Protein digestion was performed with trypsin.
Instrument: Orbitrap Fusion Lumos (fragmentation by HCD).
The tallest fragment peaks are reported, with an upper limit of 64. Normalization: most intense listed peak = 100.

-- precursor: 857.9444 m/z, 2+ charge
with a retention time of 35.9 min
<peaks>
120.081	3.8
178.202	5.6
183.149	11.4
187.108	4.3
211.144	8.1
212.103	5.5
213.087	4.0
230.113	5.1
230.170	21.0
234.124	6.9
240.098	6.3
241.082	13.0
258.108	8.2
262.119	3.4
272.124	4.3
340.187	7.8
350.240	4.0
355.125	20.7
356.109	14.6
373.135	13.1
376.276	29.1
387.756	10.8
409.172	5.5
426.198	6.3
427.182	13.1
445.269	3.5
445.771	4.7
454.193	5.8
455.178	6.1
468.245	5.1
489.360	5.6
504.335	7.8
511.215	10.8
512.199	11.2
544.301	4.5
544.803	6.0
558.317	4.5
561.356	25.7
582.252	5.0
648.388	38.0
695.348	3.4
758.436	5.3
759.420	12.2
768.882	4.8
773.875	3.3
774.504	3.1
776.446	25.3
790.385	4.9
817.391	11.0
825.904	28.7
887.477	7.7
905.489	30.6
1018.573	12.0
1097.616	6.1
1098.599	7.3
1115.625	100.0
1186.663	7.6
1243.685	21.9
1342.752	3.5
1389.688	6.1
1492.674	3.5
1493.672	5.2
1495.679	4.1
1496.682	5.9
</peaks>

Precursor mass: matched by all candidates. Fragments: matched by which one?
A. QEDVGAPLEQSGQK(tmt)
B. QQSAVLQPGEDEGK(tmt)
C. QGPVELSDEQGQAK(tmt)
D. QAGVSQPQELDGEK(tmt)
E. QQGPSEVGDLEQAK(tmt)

A, namely QEDVGAPLEQSGQK(tmt). b and y ions with a match: 14 for A, 1 for B, 1 for C, 1 for D and 2 for E.

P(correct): 0.99
Peak labels:
376.276: y1
504.335: y2
561.356: y3
648.388: y4
776.446: y5
905.489: y6
1018.573: y7
1115.625: y8
558.317: y8 2+
1186.663: y9
1243.685: y10
1342.752: y11
258.108: b2
373.135: b3
758.436: y5-H2O
759.420: y5-NH3
887.477: y6-H2O
1097.616: y8-H2O
1098.599: y8-NH3
240.098: b2-H2O
241.082: b2-NH3
355.125: b3-H2O
356.109: b3-NH3
454.193: b4-H2O
455.178: b4-NH3
511.215: b5-H2O
512.199: b5-NH3
582.252: b6-H2O
230.113: a2
183.149: PL-CO internal
211.144: PL internal
272.124: DVG internal
340.187: PLE internal
468.245: PLEQ internal
230.170: intact tag